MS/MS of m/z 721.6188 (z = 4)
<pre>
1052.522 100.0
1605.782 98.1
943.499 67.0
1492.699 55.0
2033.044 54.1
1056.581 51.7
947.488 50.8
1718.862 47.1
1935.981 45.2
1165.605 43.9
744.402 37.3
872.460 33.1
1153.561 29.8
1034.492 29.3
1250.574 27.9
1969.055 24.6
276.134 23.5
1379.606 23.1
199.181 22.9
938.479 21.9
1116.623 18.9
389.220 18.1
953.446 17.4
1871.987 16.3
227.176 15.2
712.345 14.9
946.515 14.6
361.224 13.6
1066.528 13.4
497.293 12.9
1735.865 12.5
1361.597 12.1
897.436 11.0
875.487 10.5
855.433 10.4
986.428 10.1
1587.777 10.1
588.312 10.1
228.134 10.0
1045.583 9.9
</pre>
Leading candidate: FVIHPETNNLILIETDHNAYTEATK, probability 90%
Modifications: none
Mass error: +0.4 ppm
Bond coverage: 11 of 24
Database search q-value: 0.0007
Source protein: Splicing factor 3B subunit 3 (sf3b3, Q1LVE8)
Order not shown by the fragments: F1-H4, P5-N8, T15-D16, N18-A19, Y20-K25
Peak annotations:
<pre>
1052.522 100.0 <b9>
1605.782 98.1 <y14>
943.499 67.0 <?>
1492.699 55.0 <y13>
2033.044 54.1 <?>
1056.581 51.7 <?>
947.488 50.8 <?>
1718.862 47.1 <y15>
1935.981 45.2 <?>
1165.605 43.9 <b10>
744.402 37.3 <?>
872.460 33.1 <?>
1153.561 29.8 <?>
1034.492 29.3 <y9>
1250.574 27.9 <y11>
1969.055 24.6 <?>
276.134 23.5 <?>
1379.606 23.1 <y12>
199.181 22.9 <internal LI-CO>
938.479 21.9 <b8>
1116.623 18.9 <?>
389.220 18.1 <?>
953.446 17.4 <?>
1871.987 16.3 <?>
227.176 15.2 <internal LI>
712.345 14.9 <y6>
946.515 14.6 <?>
361.224 13.6 <?>
1066.528 13.4 <?>
497.293 12.9 <b4>
1735.865 12.5 <?>
1361.597 12.1 <y12-H2O>
897.436 11.0 <y8>
875.487 10.5 <?>
855.433 10.4 <?>
986.428 10.1 <?>
1587.777 10.1 <y14-H2O>
588.312 10.1 <?>
228.134 10.0 <internal NL>
1045.583 9.9 <?>
</pre>

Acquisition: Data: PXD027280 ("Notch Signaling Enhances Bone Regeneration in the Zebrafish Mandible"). Organism: Danio rerio. Sample details: material: regenerating mandible tissue. Proteolysis was carried out with trypsin. Acquisition was done on Q Exactive HF. Fragments with a clear isotope pattern were recalculated as singly charged ions.